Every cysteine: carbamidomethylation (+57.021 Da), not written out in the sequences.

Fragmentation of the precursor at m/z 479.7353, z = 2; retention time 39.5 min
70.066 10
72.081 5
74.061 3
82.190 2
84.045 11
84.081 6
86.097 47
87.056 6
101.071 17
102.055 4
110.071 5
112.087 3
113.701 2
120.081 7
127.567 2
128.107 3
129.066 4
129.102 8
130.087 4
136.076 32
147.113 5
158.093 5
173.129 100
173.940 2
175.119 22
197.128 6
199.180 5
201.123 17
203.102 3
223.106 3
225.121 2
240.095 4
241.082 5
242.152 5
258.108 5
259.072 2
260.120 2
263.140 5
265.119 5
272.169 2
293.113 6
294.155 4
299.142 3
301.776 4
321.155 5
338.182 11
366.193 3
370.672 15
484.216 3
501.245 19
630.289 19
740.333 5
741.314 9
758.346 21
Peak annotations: 173.129 (a2) | 86.097 (L/I immonium) | 136.076 (Y immonium) | 175.119 (y1) | 758.346 (y5) | 501.245 (y3) | 630.289 (y4) | 101.071 (Q immonium) | 201.123 (b2) | 370.672 (y5-H2O++) | 338.182 (y2) | 84.045 (E-H2O immonium) | 741.314 (y5-NH3) | 293.113 (int(EY)) | 258.108 (int(QE)) | 265.119 (int(EY-CO)) | 321.155 (y2-NH3) | 158.093 (y1-NH3) | 740.333 (y5-H2O) | 242.152 (int(LQ)) | 102.055 (E immonium) | 112.087 (R-NH3 immonium) | 484.216 (y3-NH3)
Proposed peptide: SLQEYYR (prob. 0.99)
Modified residues: none
Molecular formula: C43H63N11O14
Calculated monoisotopic mass: 957.4556 Da
Share of listed intensity explained: 75%
Bond coverage: 5 of 6
Source protein: Interphotoreceptor matrix proteoglycan 1 (Impg1, Q8R1W8)
Organism: Mus musculus
Observed mass: 957.456 Da

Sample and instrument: Species in the dataset: Bos taurus and Mus musculus. The sample: material: retina serial section; section number: 1. Proteolysis was carried out with trypsin. Acquired on Q Exactive HF with HCD.